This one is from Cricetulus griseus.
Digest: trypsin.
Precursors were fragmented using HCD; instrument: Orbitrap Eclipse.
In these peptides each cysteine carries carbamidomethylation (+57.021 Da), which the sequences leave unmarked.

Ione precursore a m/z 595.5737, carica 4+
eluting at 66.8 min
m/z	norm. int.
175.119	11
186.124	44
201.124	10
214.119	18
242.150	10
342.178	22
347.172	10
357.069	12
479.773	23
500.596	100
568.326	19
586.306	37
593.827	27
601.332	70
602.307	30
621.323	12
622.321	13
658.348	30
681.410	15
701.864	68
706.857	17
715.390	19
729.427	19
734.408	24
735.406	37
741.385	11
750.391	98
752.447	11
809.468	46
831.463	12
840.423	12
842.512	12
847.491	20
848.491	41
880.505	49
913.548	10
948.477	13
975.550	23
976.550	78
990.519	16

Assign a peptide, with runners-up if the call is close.
FAVHLLAGAPSEGSEALKPELSR (firm, 99%)

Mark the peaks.
175.119,y(1)
201.124,internal-LS
242.150,internal-LAG
500.596,y(14)³⁺
568.326,b(5)
593.827,y(11)²⁺
601.332,y(5)
658.348,y(12)²⁺
681.410,b(6)
701.864,y(13)²⁺
729.427,y(6)
741.385,y(14)-H2O²⁺
750.391,y(14)²⁺
752.447,b(7)
809.468,b(8)
842.512,y(7)
880.505,b(9)
913.548,y(8)

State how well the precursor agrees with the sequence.
The error is +2.6 ppm, given a calculated m/z of 595.5721.

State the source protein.
Nucleolar complex protein 3 homolog (NOC3L, Q91Y26), residues 707 to 729; number of other genes with the same peptide: 3.

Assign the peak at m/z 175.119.
The signal at m/z 175.119 corresponds to y(1), namely the last residue (R), charge 1+.